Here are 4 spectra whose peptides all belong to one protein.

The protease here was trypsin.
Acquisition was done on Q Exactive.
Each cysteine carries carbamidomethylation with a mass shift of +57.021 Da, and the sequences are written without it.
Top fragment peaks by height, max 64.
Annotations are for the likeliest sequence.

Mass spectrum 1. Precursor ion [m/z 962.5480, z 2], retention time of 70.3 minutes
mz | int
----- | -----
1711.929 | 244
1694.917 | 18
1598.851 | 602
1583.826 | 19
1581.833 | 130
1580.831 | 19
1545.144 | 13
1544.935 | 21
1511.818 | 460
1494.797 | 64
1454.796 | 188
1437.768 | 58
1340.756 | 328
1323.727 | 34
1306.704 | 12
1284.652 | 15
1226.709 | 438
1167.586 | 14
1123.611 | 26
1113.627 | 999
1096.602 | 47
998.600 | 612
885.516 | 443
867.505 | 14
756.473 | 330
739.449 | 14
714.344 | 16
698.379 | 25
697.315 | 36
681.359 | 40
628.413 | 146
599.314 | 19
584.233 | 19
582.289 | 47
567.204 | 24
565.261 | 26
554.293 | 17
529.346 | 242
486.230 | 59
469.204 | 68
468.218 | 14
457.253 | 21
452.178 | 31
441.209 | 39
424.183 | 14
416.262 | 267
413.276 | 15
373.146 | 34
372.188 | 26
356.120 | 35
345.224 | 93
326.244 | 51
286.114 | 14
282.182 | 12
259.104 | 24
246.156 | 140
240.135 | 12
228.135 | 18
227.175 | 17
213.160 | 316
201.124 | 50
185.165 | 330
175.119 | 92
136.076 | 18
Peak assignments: 175.119 -> y1 +R, 246.156 -> y2 +A, 345.224 -> y3 +V, 416.262 -> y4 +A, 529.346 -> y5 +I, 628.413 -> y6 +V, 756.473 -> y7 +Q, 885.516 -> y8 +E, 998.600 -> y9 +L, 1113.627 -> y10 +D, 1226.709 -> y11 +L, 1340.756 -> y12 +N, 1454.796 -> y13 +N, 1511.818 -> y14 +G, 1598.851 -> y15 +S, 1711.929 -> y16 +L, 213.160 -> b2 +VI, 326.244 -> b3 +L, 413.276 -> b4 +S, 698.379 -> b7 +GNN, 739.449 -> y7-NH3, 867.505 -> y8-H2O, 1096.602 -> y10-NH3, 1323.727 -> y12-NH3, 1437.768 -> y13-NH3, 1494.797 -> y14-NH3, 1580.831 -> y15-H2O, 1581.833 -> y15-NH3, 1694.917 -> y16-NH3, 681.359 -> b7-NH3, 185.165 -> a2, 201.124 -> internal-LS, 227.175 -> internal-IL, 228.135 -> internal-NL, 259.104 -> internal-SGN, 286.114 -> internal-GNN, 372.188 -> internal-LSGN, 373.146 -> internal-SGNN
Peptide call: VILSGNNLDLEQVIAVAR (very strong, 99%)

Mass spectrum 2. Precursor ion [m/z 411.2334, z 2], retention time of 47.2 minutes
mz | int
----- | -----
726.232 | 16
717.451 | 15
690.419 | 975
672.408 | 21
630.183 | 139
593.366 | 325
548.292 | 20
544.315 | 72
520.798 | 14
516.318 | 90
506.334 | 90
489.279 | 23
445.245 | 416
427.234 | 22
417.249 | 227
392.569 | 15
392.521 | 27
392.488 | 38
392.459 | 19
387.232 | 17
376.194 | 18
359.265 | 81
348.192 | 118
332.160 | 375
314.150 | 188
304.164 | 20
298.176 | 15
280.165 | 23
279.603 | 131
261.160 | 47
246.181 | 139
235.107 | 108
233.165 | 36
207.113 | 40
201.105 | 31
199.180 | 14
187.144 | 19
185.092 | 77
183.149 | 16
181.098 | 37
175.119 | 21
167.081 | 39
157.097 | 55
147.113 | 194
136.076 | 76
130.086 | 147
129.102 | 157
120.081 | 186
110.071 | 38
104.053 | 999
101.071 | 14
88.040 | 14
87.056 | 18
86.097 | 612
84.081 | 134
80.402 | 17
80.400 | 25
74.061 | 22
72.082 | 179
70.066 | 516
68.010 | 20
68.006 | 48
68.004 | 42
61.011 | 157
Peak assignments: 147.113 -> y1 +K, 246.181 -> y2 +V, 359.265 -> y3 +L, 506.334 -> y4 +F, 593.366 -> y5 +S, 690.419 -> y6 +P, 129.102 -> y1-H2O, 130.086 -> y1-NH3, 672.408 -> y6-H2O, 201.105 -> a2, 157.097 -> internal-PS-CO, 167.081 -> internal-PS-H2O, 185.092 -> internal-PS, 207.113 -> internal-SF-CO, 233.165 -> internal-FL-CO, 235.107 -> internal-SF, 261.160 -> internal-FL, 314.150 -> internal-PSF-H2O, 332.160 -> internal-PSF, 348.192 -> internal-SFL, 445.245 -> internal-PSFL, 544.315 -> internal-PSFLV, 70.066 -> imm P, 72.082 -> imm V, 84.081 -> imm K-NH3, 86.097 -> imm L/I, 104.053 -> imm M, 120.081 -> imm F
Peptide call: MPSFLVK (very strong, 99%)

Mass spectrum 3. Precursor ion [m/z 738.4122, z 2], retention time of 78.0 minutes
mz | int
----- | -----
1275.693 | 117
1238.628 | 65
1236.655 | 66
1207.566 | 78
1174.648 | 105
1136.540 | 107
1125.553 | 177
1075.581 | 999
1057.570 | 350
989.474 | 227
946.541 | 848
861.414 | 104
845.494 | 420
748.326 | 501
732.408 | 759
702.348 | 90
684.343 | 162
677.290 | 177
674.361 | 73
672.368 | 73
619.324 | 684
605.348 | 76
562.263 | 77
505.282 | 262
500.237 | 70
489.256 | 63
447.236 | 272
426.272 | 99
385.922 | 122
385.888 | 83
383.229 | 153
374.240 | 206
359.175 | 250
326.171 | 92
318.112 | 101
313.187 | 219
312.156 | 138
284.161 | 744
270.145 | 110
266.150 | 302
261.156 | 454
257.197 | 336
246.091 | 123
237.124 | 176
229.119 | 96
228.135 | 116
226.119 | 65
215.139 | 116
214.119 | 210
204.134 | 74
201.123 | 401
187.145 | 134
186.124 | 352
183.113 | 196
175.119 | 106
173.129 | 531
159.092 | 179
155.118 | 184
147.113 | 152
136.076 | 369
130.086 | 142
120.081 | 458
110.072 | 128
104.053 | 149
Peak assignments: 147.113 -> y1 +K, 261.156 -> y2 +N, 374.240 -> y3 +L, 505.282 -> y4 +M, 619.324 -> y5 +N, 732.408 -> y6 +L, 845.494 -> y7 +L, 946.541 -> y8 +T, 1075.581 -> y9 +E, 1174.648 -> y10 +V, 1275.693 -> y11 +T, 201.123 -> b2 +LS, 130.086 -> y1-NH3, 1057.570 -> y9-H2O, 183.113 -> b2-H2O, 284.161 -> b3-H2O, 383.229 -> b4-H2O, 173.129 -> a2, 187.145 -> internal-TL-CO, 215.139 -> internal-TL, 228.135 -> internal-LN, 229.119 -> internal-VE, 246.091 -> internal-NM, 359.175 -> internal-LNM, 104.053 -> imm M
Peptide call: LSTVETLLNMLNK (very strong, 99%)

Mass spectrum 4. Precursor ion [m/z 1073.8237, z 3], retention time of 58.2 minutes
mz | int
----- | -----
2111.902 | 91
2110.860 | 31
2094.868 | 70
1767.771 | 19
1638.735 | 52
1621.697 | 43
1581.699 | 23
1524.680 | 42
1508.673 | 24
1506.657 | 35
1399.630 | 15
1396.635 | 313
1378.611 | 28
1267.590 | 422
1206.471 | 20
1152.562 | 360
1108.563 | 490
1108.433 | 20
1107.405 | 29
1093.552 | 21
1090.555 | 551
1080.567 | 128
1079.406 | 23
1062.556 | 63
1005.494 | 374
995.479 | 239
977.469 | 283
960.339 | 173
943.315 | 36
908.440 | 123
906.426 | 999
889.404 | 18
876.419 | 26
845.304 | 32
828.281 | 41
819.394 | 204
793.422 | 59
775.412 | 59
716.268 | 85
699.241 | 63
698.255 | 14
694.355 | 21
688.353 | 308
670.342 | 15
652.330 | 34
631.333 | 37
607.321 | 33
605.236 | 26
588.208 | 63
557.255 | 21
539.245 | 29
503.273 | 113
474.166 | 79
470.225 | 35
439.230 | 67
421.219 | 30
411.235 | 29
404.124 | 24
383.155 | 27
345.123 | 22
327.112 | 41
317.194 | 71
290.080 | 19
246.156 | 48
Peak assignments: 246.156 -> y2 +AR, 317.194 -> y3 +A, 503.273 -> y4 +W, 631.333 -> y5 +Q, 688.353 -> y6 +G, 819.394 -> y7 +M, 906.426 -> y8 +S, 1005.494 -> y9 +V, 1152.562 -> y10 +F, 1267.590 -> y11 +D, 1396.635 -> y12 +E, 1524.680 -> y13 +Q, 1638.735 -> y14 +N, 1767.771 -> y15 +E, 2111.902 -> y18 +PSC, 439.230 -> b4, 607.321 -> b6 +PA, 694.355 -> b7 +S, 793.422 -> b8 +V, 908.440 -> b9 +D, 995.479 -> b10 +S, 1108.563 -> b11 +I, 889.404 -> y8-NH3, 1378.611 -> y12-H2O, 1621.697 -> y14-NH3, 2094.868 -> y18-NH3, 421.219 -> b4-H2O, 775.412 -> b8-H2O, 977.469 -> b10-H2O, 1090.555 -> b11-H2O, 411.235 -> a4, 1080.567 -> a11, 290.080 -> internal-CE, 327.112 -> internal-PSC-H2O, 345.123 -> internal-PSC, 404.124 -> internal-CEN, 470.225 -> internal-PASVD, 474.166 -> internal-PSCE, 557.255 -> internal-PASVDS, 588.208 -> internal-PSCEN, 716.268 -> internal-PSCENQ
Peptide call: TLSHPASVDSIPSCENQEDFVSMGQWAAR (very strong, 99%)

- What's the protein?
  Histidine ammonia-lyase (hutH, A0AAE6M7T2, Treponema phagedenis).

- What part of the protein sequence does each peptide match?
  VILSGNNLDLEQVIAVAR (3-20), LSTVETLLNMLNK (116-128), MPSFLVK (364-370), TLSHPASVDSIPSCENQEDFVSMGQWAAR (394-422).

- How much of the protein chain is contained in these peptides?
  13% coverage, from 67 of 513 residues.